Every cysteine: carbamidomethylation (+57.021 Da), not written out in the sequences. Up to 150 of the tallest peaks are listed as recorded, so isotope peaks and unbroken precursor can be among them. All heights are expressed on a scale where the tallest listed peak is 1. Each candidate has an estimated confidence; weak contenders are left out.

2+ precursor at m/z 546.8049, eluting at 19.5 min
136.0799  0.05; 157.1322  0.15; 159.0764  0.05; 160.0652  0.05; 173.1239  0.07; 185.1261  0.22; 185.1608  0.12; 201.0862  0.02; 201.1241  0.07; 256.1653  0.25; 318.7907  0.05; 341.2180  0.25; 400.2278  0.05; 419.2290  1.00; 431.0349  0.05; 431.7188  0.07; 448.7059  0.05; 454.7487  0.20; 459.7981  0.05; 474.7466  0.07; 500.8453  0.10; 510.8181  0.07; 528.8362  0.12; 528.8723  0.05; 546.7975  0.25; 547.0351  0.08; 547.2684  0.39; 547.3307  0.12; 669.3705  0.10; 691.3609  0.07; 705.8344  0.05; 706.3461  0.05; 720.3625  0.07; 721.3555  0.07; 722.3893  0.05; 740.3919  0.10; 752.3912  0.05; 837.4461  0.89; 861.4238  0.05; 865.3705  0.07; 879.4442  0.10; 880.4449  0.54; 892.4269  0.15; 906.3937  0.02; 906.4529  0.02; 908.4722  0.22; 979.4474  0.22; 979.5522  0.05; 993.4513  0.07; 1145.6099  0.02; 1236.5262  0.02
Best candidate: LAAPAEAQPPK
Match confidence: very likely
Lower-ranked matches: none in contention
Modifications: none
Error: -2.1 ppm
Matched intensity: 47%
Protein's organism: Actinidia chinensis
Observed mass: 1091.595 Da
Peak annotations:
y_3: 341.2180
y_7: 740.3919
y_8: 837.4461
y_8^2: 419.2290
y_9: 908.4722
y_9^2: 454.7487
b_2: 185.1261
b_3: 256.1653
b_8: 752.3912
y_7-H2O: 722.3893
a_2: 157.1322
internal AE: 201.0862

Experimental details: The analysed material came from Actinidia chinensis. Proteolysis was carried out with trypsin. Acquisition instrument: TripleTOF 6600.